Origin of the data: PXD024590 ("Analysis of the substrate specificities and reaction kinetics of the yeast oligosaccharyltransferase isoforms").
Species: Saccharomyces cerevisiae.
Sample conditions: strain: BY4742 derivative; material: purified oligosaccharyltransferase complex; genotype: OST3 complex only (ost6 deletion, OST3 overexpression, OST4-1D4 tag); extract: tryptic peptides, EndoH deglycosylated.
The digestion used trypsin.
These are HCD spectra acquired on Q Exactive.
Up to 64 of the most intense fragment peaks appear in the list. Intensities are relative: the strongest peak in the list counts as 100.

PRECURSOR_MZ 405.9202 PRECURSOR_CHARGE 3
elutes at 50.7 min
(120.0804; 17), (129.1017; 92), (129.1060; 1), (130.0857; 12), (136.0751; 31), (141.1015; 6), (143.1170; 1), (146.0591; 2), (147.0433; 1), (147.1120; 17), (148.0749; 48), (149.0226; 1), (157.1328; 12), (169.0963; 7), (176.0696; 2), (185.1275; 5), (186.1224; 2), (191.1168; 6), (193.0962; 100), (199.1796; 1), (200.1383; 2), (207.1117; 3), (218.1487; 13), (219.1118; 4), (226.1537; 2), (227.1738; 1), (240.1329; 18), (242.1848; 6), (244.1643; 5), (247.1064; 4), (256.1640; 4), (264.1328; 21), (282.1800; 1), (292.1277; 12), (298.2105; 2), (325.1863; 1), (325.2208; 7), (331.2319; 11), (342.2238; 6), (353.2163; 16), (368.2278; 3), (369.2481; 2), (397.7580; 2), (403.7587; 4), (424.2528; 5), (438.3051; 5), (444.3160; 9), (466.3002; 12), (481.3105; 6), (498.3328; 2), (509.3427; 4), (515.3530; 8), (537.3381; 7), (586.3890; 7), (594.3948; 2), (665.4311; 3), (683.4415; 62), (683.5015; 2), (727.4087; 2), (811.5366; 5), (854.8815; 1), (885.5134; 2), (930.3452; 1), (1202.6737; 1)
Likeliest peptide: (cam)-YAIKPAALLAK
Probability: 0.75
Explained peaks: {"y1-H2O": 129.1017, "y1-NH3": 130.0857, "imm(Y)": 136.0751, "int PA-CO": 141.1015, "y1": 147.1120, "int AI-CO": 157.1328, "int PA": 169.0963, "int AI": 185.1275, "a1": 193.0962, "int LL-CO": 199.1796, "y2-H2O": 200.1383, "y2": 218.1487, "int KP": 226.1537, "int LL": 227.1738, "int PAA": 240.1329, "int IK": 242.1848, "int AAL": 256.1640, "a2": 264.1328, "b2": 292.1277, "int ALL": 298.2105, "y3": 331.2319, "y7++": 342.2238, "int PAAL": 353.2163, "int KPAA": 368.2278, "int AALL": 369.2481, "y8-NH3++": 397.7580, "y4": 444.3160, "int PAALL": 466.3002, "y10++": 498.3328, "y5": 515.3530, "int PAALLA": 537.3381, "y6": 586.3890, "y7": 683.4415, "y8": 811.5366, "b8": 885.5134}